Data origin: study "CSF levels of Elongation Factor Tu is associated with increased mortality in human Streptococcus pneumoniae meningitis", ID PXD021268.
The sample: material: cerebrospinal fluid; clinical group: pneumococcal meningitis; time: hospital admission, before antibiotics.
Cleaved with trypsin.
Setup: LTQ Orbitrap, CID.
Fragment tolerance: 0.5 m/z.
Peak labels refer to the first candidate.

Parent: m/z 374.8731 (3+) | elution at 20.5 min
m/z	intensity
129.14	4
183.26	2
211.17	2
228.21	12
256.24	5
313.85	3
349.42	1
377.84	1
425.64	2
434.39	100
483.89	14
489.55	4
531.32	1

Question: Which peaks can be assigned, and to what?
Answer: 313.85 y(5)++, 434.39 y(8)++, 483.89 y(9)++, 256.24 b(2), 129.14 a(1), 228.21 a(2)

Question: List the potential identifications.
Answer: (cam)-VVLGAHNLSR
Probability: 0.85
Alternative assignments: another sequence or form, 0.15

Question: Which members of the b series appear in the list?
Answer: b2.